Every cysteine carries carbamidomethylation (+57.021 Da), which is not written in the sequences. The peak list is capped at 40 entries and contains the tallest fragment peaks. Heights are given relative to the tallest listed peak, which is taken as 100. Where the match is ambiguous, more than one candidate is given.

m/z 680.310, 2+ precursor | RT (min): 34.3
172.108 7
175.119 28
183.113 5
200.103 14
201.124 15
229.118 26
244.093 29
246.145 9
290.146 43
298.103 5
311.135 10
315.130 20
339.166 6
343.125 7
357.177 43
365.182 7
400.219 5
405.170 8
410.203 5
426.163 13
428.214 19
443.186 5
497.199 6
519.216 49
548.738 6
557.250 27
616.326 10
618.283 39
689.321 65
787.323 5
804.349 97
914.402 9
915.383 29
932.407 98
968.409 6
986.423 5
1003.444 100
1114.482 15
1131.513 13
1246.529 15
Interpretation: LDQAQDAVNDDR
Probability correct: 0.99
Alternatives: none
Monoisotopic mass: 1358.6062 Da
Matched intensity: 89%
Bond coverage: 11 of 11
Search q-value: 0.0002
Source protein: LEA4 (RvY_17897-1, A0A1D1W3U5)
Protein's organism: Ramazzottius varieornatus
Order taken from the database: none
Matched peaks:
175.12 y1
290.15 y2
405.17 y3
519.22 y4
618.28 y5
689.32 y6
804.35 y7
932.41 y8
1003.44 y9
1246.53 y11
229.12 b2
357.18 b3
428.21 b4
787.32 y7-NH3
914.40 y8-H2O
915.38 y8-NH3
986.42 y9-NH3
1114.48 y10-NH3
557.25 y10-H2O(2+)
339.17 b3-H2O
410.20 b4-H2O
201.12 a2
400.22 a4
172.11 internal QA-CO
200.10 internal QA
244.09 internal DQ
315.13 internal DQA
443.19 internal DQAQ

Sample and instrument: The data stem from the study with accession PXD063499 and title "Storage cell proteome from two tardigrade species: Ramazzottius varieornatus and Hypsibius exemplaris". The study covers Ramazzottius varieornatus and Hypsibius exemplaris. Recorded for this sample: material: storage cells; treatment: starved 48 h. Protease: trypsin. Fragmentation was carried out by HCD, with Orbitrap Exploris 480 as the instrument.